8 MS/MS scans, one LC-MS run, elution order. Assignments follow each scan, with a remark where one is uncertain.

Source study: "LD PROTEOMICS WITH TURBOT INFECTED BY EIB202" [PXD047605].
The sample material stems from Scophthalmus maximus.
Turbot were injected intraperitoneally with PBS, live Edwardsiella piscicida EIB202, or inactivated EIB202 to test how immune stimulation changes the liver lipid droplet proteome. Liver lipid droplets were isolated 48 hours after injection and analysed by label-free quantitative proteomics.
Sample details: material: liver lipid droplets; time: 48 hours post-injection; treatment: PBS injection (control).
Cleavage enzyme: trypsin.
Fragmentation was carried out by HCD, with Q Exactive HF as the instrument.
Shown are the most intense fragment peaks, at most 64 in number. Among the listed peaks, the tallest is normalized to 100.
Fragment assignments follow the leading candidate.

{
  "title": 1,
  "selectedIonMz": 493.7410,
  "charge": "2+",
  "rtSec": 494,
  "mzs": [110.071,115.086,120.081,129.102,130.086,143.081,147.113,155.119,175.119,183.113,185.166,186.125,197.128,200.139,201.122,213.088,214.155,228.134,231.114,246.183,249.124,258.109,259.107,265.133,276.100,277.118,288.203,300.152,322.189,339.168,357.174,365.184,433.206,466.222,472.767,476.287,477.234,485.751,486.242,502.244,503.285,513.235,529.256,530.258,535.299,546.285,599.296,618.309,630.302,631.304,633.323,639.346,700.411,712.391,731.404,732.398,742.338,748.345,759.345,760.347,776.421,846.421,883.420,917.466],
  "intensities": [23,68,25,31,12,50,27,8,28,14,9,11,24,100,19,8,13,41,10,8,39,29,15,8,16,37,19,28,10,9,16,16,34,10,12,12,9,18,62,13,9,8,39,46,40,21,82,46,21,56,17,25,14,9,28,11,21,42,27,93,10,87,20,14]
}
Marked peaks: y1 (175.119); y4 (529.256); y4²⁺ (265.133); y5 (630.302); y6 (759.345); b2 (228.134); b3 (357.174); b3-H2O (339.168); a2 (200.139)
ID: NLETPPC[Carbamidomethyl]R
Certainty: 55%
Alternatives: nothing close

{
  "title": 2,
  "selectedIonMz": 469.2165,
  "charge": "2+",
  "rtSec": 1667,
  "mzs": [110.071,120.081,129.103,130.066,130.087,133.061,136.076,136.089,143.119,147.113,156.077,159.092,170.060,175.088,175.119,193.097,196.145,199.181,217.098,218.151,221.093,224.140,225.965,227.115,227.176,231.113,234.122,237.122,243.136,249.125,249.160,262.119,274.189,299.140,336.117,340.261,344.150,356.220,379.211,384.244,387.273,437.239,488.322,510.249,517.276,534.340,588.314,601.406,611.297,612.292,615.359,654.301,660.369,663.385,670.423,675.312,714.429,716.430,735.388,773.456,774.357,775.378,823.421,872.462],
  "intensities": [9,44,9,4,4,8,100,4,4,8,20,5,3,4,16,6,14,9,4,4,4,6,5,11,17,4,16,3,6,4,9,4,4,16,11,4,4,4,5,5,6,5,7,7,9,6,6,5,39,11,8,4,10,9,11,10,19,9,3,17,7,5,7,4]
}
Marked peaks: y1 (175.119); y3 (379.211); y4 (510.249); y5 (611.297); y6 (774.357); a2 (299.140); imm(F) (120.081); imm(Y) (136.076)
ID: YYTMFGR
Certainty: 90%
Alternatives: nothing close

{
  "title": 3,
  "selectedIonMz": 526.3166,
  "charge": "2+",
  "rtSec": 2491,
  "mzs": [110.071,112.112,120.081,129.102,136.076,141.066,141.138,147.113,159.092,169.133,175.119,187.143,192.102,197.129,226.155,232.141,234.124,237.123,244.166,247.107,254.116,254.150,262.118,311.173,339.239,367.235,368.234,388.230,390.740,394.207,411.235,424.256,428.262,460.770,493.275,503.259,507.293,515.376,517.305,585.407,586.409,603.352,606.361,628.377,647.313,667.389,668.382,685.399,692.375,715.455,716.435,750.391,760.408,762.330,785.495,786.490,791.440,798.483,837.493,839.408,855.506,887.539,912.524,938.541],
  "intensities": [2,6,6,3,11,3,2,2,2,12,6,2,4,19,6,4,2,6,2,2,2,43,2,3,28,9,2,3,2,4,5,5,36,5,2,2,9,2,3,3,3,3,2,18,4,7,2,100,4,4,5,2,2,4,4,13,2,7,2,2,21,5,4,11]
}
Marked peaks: nothing assigned
ID: not identified

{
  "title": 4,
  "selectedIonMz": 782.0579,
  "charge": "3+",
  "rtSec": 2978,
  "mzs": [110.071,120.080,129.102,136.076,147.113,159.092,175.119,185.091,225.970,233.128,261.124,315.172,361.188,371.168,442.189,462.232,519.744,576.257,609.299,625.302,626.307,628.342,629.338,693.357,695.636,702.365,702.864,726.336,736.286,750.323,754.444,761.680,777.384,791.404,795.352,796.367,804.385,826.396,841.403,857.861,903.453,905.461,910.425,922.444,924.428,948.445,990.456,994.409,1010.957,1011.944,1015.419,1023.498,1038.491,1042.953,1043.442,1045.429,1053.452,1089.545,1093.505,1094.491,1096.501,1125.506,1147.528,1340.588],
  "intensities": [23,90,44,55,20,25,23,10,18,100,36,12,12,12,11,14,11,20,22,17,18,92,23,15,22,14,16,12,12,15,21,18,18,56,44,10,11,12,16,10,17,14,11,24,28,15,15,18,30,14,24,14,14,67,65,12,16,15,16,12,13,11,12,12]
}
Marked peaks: nothing assigned
ID: none found

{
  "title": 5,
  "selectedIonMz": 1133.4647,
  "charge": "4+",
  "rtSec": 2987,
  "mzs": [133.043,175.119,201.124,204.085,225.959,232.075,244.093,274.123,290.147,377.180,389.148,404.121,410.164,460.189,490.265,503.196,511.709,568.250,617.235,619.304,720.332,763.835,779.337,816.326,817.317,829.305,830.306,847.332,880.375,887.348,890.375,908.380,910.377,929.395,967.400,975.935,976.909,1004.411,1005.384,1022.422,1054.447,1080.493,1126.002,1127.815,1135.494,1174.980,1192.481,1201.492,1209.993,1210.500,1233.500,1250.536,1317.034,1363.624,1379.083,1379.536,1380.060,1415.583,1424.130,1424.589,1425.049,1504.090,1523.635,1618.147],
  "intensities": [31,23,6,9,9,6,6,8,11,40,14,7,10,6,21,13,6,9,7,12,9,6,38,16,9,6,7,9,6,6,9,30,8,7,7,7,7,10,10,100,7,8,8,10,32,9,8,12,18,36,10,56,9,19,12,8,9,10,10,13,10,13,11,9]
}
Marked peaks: nothing assigned
ID: no peptide assigned

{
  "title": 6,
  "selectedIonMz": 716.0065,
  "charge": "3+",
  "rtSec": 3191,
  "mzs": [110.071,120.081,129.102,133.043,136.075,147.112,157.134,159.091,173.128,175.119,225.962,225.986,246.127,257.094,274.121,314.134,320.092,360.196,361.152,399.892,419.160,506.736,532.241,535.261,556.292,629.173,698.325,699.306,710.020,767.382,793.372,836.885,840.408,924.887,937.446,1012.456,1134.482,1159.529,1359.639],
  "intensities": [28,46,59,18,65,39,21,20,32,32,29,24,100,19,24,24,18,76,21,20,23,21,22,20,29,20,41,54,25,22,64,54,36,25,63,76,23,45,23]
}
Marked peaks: y1 (175.119); y4 (535.261); y8 (1012.456); y8²⁺ (506.736); y9 (1159.529); y11 (1359.639); y13²⁺ (793.372); y14²⁺ (836.885); b2 (274.121); b3 (361.152); a1 (133.043); a2 (246.127); int. SPE (314.134); imm(H) (110.071); imm(F) (120.081)
ID: C[Carbamidomethyl]ISISPESIFPNHELSC[Carbamidomethyl]R
Certainty: 99%
Alternatives: nothing close

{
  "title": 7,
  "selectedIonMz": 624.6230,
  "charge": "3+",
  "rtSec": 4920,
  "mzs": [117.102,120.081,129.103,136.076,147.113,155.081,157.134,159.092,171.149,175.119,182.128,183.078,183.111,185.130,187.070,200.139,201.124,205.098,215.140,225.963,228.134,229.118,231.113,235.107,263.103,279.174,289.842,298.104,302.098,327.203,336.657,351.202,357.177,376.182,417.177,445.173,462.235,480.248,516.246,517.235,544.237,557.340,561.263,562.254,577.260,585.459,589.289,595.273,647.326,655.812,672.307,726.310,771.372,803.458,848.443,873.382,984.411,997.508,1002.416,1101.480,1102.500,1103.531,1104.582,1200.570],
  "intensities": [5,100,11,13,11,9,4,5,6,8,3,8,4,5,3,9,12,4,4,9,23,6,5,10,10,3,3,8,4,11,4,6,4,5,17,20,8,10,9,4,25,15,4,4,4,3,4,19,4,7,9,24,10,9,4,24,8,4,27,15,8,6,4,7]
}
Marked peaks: nothing assigned
ID: not identified

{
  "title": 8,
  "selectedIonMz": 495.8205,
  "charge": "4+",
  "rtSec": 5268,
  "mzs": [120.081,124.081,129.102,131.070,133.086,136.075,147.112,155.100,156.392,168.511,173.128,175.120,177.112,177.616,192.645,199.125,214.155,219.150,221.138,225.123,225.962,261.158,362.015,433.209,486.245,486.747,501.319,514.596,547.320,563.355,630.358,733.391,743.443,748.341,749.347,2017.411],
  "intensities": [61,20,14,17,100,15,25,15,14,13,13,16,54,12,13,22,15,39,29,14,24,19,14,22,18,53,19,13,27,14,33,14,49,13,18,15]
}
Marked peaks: nothing assigned
ID: unknown